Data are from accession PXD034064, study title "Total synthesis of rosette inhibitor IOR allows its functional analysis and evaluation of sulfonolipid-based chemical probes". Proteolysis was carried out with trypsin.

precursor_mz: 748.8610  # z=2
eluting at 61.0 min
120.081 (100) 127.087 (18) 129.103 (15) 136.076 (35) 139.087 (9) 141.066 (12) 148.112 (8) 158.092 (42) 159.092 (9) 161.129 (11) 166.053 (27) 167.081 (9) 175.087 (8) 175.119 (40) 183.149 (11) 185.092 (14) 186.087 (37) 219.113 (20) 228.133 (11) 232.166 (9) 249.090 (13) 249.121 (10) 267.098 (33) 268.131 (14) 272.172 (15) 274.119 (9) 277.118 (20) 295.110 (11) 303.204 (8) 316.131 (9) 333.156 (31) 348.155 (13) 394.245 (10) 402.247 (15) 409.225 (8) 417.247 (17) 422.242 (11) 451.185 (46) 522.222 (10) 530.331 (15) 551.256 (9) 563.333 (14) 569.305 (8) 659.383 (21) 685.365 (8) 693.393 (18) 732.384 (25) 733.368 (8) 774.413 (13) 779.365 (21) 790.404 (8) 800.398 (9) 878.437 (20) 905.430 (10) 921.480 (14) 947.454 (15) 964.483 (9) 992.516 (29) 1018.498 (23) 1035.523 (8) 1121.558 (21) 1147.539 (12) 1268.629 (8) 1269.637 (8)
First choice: not identified
Neutral mass: 1495.707 Da